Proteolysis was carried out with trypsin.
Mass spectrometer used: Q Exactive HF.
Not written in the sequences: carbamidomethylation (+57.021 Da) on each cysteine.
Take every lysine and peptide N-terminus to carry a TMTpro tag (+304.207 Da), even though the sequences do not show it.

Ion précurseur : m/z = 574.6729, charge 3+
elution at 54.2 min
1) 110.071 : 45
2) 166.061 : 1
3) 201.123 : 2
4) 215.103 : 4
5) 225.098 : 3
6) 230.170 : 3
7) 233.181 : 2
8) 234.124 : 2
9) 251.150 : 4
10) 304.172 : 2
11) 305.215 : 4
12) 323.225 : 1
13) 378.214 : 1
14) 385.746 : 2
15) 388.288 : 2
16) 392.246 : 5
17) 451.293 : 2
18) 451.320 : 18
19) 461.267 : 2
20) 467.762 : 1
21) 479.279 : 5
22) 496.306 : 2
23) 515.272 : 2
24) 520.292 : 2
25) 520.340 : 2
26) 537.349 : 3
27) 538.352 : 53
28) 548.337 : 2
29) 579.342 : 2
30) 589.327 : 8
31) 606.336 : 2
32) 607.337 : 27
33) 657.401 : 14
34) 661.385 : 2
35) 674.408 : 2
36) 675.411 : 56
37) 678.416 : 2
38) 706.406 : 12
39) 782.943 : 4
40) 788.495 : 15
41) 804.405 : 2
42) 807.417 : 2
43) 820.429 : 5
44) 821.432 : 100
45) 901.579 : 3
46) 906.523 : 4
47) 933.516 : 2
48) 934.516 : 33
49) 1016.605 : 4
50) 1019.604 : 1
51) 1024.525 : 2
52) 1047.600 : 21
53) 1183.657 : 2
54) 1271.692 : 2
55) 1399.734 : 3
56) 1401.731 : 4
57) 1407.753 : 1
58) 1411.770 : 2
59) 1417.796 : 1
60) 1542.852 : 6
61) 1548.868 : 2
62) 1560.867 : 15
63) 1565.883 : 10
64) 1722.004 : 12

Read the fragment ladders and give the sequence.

The precursor, m/z 574.6729 with charge state 3+, has neutral mass 1720.997 Da.

y series, C-terminal residue first, counted from water plus a proton (19.018):
y1 451.320: +432.302 = K(+304.21)
y2 538.352: +87.032 = S
y3 675.411: +137.059 = H
y4 788.495: +113.084 = L/I
y5 901.579: +113.084 = L/I
y6 1016.605: +115.026 = D
Between the last y ion and the whole peptide (MH+): 705.40 = a stretch of undetermined residues

Here is the b series, read from the N-terminus and starting from a proton (1.007):
b1 392.246: +391.239 = S with the terminal +304.21
b2 479.279: +87.033 = S
b3 607.337: +128.058 = Q
b4 706.406: +99.069 = V
b5 821.432: +115.026 = D
b6 934.516: +113.084 = L/I
b7 1047.600: +113.084 = L/I
b9 1271.692: +224.092 = tentatively H + S, order unknown
From the end of the b ladder to the whole peptide (MH+, less water): 432.30 = K(+304.21)

Sequence matched: SSQVDILHSK (theoretical mass 1720.997 Da). Telling L from I takes more than these masses.

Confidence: 99%
Peak labels: 110.07 imm(H), 215.10 int(VD), 225.10 int(HS), 251.15 int(LH), 305.22 intact tag, 385.75 y4-18^2+, 392.25 b1, 451.29 y5^2+, 451.32 y1, 461.27 b2-18, 479.28 b2, 520.34 y2-18, 538.35 y2, 579.34 a3, 589.33 b3-18, 607.34 b3, 657.40 y3-18, 675.41 y3, 706.41 b4, 788.50 y4, 804.41 b5-17, 821.43 b5, 901.58 y5, 906.52 a6, 934.52 b6, 1016.61 y6, 1019.60 a7, 1047.60 b7, 1271.69 b9, 1722.00 p